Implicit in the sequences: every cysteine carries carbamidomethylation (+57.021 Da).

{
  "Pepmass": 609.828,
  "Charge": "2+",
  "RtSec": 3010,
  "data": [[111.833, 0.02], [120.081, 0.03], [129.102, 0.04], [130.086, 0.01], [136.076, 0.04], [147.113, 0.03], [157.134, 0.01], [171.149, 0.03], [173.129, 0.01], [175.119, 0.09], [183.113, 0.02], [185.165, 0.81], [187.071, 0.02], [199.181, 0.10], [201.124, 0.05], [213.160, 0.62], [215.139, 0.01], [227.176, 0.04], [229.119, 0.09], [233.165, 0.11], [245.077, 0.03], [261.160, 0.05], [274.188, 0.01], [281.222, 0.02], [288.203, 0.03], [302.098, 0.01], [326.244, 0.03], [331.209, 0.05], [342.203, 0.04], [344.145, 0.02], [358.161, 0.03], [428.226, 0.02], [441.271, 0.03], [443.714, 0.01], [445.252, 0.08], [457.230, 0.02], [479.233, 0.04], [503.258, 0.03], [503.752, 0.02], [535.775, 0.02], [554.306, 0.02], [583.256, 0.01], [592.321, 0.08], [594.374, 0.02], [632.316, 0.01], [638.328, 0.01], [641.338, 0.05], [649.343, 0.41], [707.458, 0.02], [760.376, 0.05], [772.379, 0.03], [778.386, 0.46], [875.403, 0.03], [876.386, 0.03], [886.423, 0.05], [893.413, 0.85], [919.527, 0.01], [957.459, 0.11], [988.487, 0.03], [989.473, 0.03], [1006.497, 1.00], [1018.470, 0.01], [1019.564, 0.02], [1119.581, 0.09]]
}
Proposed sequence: VLLDEGFNGVR
Reliability: 0.99
Alternatives: none in contention
Modified residues: none; Chemical formula: C54H87N15O17; Calculated monoisotopic mass: 1217.6404 Da; From protein: Ribonucleotide reductase of class III (Anaerobic), large subunit (nrdD, A0AA86AIQ1); Protein's organism: Sulfurospirillum multivorans; Observed mass: 1217.641 Da; Residues the ladder does not order: none
Peak identities:
y1: 175.119
y2: 274.188
y3: 331.209
y4: 445.252
y5: 592.321
y6: 649.343
y7: 778.386
y8: 893.413
y9: 1006.497
y9^2+: 503.752
y10: 1119.581
b2: 213.160
b3: 326.244
b4: 441.271
y4-NH3: 428.226
y6-NH3: 632.316
y7-H2O: 760.376
y8-H2O: 875.403
y8-NH3: 876.386
y9-H2O: 988.487
y9-NH3: 989.473
a2: 185.165
internal-EG: 187.071
internal-LL-CO: 199.181
internal-LD-CO: 201.124
internal-LL: 227.176
internal-LD: 229.119
internal-DE: 245.077
internal-DEG: 302.098
internal-LLD: 342.203
internal-LDE: 358.161
immonium F: 120.081

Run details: Species listed for the study: Sulfurospirillum multivorans and Sulfurospirillum cavolei NBRC 109482. The sample: material: cells; extract: crude extract, short SDS gel cleanup. Peptides were generated by digestion with trypsin. Instrument: Orbitrap Fusion; fragmentation: HCD.